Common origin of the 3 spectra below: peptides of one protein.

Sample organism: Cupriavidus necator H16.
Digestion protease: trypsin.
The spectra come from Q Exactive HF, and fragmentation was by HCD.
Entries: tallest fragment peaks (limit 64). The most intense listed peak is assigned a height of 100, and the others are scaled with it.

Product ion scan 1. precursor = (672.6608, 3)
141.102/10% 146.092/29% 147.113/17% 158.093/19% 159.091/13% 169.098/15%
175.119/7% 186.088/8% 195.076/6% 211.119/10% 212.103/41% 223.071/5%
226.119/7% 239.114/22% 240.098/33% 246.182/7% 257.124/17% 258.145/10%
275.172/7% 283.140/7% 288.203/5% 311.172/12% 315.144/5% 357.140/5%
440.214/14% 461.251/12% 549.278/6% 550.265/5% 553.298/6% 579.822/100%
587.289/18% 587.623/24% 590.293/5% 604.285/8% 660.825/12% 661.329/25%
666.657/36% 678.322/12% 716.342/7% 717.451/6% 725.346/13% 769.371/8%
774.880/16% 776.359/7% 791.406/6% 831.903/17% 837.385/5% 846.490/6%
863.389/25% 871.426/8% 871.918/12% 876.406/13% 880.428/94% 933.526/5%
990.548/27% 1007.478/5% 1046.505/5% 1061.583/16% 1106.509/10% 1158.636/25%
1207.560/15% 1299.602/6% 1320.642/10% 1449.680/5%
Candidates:
* QQPNVELTDKSDAEWQK [0.99]
Peaks accounted for: {"147.113": "y1", "159.091": "imm W", "212.103": "PN internal", "226.119": "QP internal", "239.114": "b2-H2O", "240.098": "b2-NH3", "257.124": "b2", "258.145": "y2-NH3", "275.172": "y2", "311.172": "PNV internal", "315.144": "WQ internal", "440.214": "PNVE internal", "461.251": "y3", "549.278": "b5-H2O", "550.265": "b5-NH3", "553.298": "PNVEL internal", "587.289": "y15³⁺", "587.623": "y15³⁺ iso1", "590.293": "y4", "604.285": "y10²⁺", "660.825": "y11²⁺", "661.329": "y5", "666.657": "p-H2O³⁺", "678.322": "b12²⁺", "716.342": "y12-H2O²⁺", "725.346": "y12²⁺", "774.880": "y13²⁺", "776.359": "y6", "791.406": "b7-H2O", "831.903": "y14²⁺", "863.389": "y7", "871.426": "y15-H2O²⁺", "871.918": "y15-NH3²⁺", "880.428": "y15²⁺", "1007.478": "b9-H2O", "1106.509": "y9", "1207.560": "y10", "1320.642": "y11", "1449.680": "y12"}
Likely also present: NAPAGSESTVAIVK, charge 2, m/z 672.36; its peaks: b2 186.088, y2 246.182, b3 283.140, y7 717.451, y8 846.490, y9 933.526, y10 990.548, y11 1061.583, y12 1158.636

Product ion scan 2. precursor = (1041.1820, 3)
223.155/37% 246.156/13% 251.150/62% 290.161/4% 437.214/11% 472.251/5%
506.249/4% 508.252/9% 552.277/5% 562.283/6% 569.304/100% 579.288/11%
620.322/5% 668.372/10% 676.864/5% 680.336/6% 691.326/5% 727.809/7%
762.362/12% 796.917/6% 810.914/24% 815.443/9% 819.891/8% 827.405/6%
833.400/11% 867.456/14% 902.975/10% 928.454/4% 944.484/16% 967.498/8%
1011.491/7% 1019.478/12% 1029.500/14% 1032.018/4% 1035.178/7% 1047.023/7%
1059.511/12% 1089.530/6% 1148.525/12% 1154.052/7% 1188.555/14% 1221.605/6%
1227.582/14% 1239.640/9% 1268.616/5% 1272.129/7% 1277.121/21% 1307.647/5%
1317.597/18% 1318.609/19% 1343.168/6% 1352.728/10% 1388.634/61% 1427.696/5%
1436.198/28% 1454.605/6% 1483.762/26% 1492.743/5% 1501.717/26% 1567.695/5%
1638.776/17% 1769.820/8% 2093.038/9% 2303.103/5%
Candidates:
* HLGEAATFTTPLLMHIAEEDEFVPPEAR [0.99]
Peaks accounted for: {"223.155": "a2", "246.156": "y2", "251.150": "b2", "290.161": "b3-H2O", "437.214": "b4", "472.251": "y4", "506.249": "b10-H2O²⁺", "508.252": "b5", "552.277": "y5-NH3", "569.304": "y5", "579.288": "b6", "620.322": "b12²⁺", "668.372": "y6", "676.864": "b13²⁺", "680.336": "b7", "810.914": "b15²⁺", "815.443": "y7", "819.891": "y14²⁺", "827.405": "b8", "867.456": "b16²⁺", "902.975": "b17²⁺", "928.454": "b9", "944.484": "y8", "967.498": "b18²⁺", "1011.491": "b10-H2O", "1029.500": "b10", "1032.018": "b19²⁺", "1035.178": "p-H2O³⁺", "1047.023": "y18²⁺", "1059.511": "y9", "1089.530": "b20²⁺", "1154.052": "b21²⁺", "1188.555": "y10", "1221.605": "y21²⁺", "1227.582": "b22²⁺", "1239.640": "b12", "1272.129": "y22²⁺", "1277.121": "b23²⁺", "1307.647": "y23²⁺", "1317.597": "y11", "1318.609": "y11 iso1", "1343.168": "y24²⁺", "1352.728": "b13", "1388.634": "y12", "1427.696": "y26-NH3²⁺", "1436.198": "y26²⁺", "1483.762": "b14", "1492.743": "y27²⁺", "1501.717": "y13", "1638.776": "y14", "1769.820": "y15", "2093.038": "y18"}

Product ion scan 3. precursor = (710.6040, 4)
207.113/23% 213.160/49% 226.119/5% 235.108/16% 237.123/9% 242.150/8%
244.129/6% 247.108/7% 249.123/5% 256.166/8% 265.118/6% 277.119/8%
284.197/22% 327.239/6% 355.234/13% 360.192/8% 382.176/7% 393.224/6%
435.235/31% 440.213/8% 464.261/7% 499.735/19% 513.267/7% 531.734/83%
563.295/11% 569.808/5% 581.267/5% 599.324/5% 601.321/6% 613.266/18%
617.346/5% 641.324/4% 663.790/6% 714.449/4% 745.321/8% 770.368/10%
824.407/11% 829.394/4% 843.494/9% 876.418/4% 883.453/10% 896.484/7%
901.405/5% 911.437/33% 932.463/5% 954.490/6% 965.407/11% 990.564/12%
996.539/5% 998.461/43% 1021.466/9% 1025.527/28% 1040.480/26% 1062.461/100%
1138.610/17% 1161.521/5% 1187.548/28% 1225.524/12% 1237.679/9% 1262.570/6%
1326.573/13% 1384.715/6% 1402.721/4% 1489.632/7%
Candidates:
* IVAALSDKPNVEIYTYPGC(cam)M(ox)HAFAR [0.95]
Peaks accounted for: {"213.160": "b2", "237.123": "YT-CO internal", "242.150": "VAA internal", "244.129": "DK internal", "247.108": "YT-H2O internal", "256.166": "AAL internal", "265.118": "YT internal", "284.197": "b3", "327.239": "a4", "355.234": "b4", "393.224": "y3", "440.213": "PNVE internal", "464.261": "y4", "499.735": "y9-CH4SO²⁺", "531.734": "y9²⁺", "581.267": "y10-CH4SO²⁺", "601.321": "y5", "613.266": "y10²⁺", "663.790": "y11²⁺", "745.321": "y12²⁺", "876.418": "y23³⁺", "901.405": "y8-CH4SO", "965.407": "y8", "998.461": "y9-CH4SO", "1021.466": "y17²⁺", "1062.461": "y9", "1161.521": "y10-CH4SO", "1225.524": "y10", "1237.679": "b12", "1262.570": "y11-CH4SO", "1326.573": "y11", "1489.632": "y12"}

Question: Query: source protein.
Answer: Dienelactone hydrolase family protein (H16_A2215, Q0K9K9).

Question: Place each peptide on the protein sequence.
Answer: QQPNVELTDKSDAEWQK (66-82), HLGEAATFTTPLLMHIAEEDEFVPPEAR (151-178), IVAALSDKPNVEIYTYPGCMHAFAR (181-205).

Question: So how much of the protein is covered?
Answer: A total of 70 of 231 residues (30%).